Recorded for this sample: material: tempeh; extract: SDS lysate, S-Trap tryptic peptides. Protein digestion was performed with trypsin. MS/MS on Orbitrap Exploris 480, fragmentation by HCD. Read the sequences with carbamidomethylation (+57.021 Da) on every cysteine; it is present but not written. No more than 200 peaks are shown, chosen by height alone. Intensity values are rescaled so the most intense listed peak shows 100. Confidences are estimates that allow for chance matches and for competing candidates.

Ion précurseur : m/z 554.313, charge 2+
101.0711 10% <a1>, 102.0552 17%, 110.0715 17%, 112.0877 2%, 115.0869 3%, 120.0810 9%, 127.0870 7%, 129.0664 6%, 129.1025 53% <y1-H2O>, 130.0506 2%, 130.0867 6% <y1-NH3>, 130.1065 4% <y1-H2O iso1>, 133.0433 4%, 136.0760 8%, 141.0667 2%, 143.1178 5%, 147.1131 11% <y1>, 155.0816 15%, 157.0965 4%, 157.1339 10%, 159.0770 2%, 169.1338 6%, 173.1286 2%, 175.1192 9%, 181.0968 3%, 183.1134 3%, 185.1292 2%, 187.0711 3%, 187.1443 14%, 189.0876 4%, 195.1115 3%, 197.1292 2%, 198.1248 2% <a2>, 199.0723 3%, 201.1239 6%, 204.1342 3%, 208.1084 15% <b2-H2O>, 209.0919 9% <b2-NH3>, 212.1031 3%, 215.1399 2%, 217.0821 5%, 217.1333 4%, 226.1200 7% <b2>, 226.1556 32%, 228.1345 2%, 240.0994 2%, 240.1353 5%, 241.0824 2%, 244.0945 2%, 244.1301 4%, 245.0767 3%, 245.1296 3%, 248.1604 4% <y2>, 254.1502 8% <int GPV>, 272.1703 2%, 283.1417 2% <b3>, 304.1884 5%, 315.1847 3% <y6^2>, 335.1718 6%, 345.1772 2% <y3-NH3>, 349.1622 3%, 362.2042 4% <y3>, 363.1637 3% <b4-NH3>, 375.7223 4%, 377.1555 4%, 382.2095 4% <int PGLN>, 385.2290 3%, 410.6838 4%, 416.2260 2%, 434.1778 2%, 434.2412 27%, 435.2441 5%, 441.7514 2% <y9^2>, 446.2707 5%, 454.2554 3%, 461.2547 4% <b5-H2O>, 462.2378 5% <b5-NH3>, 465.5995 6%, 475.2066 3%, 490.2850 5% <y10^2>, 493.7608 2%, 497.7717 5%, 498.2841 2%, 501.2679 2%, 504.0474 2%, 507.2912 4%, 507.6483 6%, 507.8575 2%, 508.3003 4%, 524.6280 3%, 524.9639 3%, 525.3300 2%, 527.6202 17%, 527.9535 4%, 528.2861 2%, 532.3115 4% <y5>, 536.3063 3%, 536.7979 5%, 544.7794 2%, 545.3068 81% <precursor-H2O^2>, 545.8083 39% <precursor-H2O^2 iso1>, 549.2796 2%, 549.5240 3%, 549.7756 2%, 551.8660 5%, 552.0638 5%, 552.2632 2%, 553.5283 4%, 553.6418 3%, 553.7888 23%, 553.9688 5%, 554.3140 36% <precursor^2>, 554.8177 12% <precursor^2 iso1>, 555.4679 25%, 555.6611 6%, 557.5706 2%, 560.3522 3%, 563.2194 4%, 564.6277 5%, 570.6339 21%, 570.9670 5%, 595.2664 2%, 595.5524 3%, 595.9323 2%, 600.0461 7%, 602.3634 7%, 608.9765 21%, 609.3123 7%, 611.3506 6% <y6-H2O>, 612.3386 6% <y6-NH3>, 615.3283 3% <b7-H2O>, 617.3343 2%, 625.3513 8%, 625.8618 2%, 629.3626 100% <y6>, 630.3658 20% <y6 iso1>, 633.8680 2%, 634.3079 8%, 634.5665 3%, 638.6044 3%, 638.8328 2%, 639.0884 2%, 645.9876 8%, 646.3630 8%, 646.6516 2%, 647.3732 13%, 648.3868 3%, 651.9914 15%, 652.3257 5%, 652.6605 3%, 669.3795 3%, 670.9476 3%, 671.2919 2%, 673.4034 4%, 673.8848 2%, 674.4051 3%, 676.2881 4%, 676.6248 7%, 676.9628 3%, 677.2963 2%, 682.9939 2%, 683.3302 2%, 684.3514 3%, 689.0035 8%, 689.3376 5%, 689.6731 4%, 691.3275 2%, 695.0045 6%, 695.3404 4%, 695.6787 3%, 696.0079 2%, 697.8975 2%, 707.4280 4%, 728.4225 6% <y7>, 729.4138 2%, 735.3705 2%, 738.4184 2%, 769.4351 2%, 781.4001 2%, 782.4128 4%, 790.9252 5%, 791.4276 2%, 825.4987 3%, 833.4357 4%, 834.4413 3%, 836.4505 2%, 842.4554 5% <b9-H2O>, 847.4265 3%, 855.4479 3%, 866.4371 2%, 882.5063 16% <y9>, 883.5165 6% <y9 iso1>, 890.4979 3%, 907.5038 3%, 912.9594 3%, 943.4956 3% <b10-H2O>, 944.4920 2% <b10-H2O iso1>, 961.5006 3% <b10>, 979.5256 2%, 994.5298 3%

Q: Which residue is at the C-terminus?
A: It is lysine (K).

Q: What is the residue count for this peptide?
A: It contains 11 residues.

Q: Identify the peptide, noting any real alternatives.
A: QPGPVPGLNTK
Estimated confidence: high, 99%

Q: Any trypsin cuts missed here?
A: No, none.

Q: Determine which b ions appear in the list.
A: b2, b3 and b10.